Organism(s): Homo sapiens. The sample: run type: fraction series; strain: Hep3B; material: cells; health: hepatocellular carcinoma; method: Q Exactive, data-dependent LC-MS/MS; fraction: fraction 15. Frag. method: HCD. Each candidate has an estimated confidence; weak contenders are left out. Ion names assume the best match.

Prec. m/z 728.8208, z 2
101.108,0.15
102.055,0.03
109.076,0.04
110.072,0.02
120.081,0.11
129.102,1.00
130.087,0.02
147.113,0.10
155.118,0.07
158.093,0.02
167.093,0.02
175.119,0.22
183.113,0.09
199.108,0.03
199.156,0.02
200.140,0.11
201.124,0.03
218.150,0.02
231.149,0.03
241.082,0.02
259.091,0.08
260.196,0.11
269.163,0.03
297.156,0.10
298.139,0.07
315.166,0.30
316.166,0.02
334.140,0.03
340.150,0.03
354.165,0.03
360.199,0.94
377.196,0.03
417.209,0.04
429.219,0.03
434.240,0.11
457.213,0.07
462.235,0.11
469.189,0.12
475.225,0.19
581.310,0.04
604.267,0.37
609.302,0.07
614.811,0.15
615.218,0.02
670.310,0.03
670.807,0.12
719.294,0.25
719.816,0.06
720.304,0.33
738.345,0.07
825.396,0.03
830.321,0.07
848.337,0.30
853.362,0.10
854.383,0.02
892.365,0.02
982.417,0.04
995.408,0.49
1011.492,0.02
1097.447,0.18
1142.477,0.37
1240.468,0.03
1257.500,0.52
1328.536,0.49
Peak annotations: 175.119 = y_1 +R; 360.199 = y_3 +GQ; 475.225 = y_4 +N[Deamidated]; 604.267 = y_5 +E; 719.294 = y_6 +D; 848.337 = y_7 +E; 995.408 = y_8 +F; 1142.477 = y_9 +F; 1257.500 = y_10 +D; 1328.536 = y_11 +A; 200.140 = b_2 +KA; 315.166 = b_3 +D; 462.235 = b_4 +F; 609.302 = b_5 +F; 738.345 = b_6 +E; 982.417 = b_8 +DE; 1097.447 = b_9 +N[Deamidated]; 158.093 = y_1-NH3; 457.213 = y_4-H2O; 830.321 = y_7-H2O; 1240.468 = y_10-NH3; 183.113 = b_2-NH3; 297.156 = b_3-H2O; 298.139 = b_3-NH3; 101.108 = a_1; 434.240 = a_4; 581.310 = a_5; 719.816 = prec-H2O^2; 720.304 = prec-NH3^2; 334.140 = internal ADF; 102.055 = imm(E); 120.081 = imm(F)
Candidates:
- KADFFEDEN[Deamidated]GQR (confidence 99%)
Molecular formula: C62H89N17O24 | Monoisotopic mass: 1455.6266 Da | Source protein: Fatty acid CoA ligase Acsl3 (ACSL3, O95573) | Measured neutral mass: 1455.627 Da | Order not fixed by the main ion series: G10-Q11